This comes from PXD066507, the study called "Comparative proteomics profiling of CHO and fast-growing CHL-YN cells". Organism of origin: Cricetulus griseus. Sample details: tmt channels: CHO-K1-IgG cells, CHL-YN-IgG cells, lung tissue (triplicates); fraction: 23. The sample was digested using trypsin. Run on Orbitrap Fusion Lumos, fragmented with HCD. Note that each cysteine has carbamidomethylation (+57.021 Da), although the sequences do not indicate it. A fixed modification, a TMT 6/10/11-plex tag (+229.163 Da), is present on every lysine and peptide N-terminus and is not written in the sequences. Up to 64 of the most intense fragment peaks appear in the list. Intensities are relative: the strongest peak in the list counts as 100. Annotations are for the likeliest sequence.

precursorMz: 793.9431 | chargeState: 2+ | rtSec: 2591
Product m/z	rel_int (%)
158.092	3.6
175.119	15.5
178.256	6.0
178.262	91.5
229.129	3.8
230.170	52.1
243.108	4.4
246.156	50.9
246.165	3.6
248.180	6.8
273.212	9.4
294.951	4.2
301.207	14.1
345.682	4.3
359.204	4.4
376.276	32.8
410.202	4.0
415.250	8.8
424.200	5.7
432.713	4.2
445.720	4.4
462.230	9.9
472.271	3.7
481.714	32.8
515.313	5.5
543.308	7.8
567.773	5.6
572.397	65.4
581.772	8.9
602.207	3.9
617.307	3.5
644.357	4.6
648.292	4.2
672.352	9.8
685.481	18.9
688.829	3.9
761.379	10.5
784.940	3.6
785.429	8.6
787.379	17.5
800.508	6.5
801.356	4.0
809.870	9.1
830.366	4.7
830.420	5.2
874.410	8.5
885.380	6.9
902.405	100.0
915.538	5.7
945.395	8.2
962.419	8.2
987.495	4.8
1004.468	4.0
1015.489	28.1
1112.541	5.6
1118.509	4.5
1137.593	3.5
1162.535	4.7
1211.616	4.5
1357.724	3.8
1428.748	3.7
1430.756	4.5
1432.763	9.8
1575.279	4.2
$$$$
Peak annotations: {"y1 +K": 376.276, "y3 +PV": 572.397, "y4 +I": 685.481, "y5 +D": 800.508, "y6 +D": 915.538, "b1 +A": 301.207, "b2 +N": 415.250, "b3 +Q": 543.308, "b4 +E": 672.352, "b5 +D": 787.379, "b6 +D": 902.405, "b7 +I": 1015.489, "b8 +P": 1112.541, "b9 +V": 1211.616, "b6-NH3": 885.380, "a1": 273.212, "a3": 515.313, "a4": 644.357, "a6": 874.410, "a7": 987.495, "precursor-H2O^2": 784.940, "precursor-NH3^2": 785.429, "int. NQ": 243.108, "intact tag": 230.170}
Candidates, best first:
* ANQEDDIPVK	99%
Modifications: only the fixed ones
Elemental formula: C63[13C]8H117N15[15N]2O23
Calculated mass: 1585.8717 Da
Precursor mass error: -0.1 ppm
Backbone bonds with an ion: 9 of 9
Observed mass: 1585.872 Da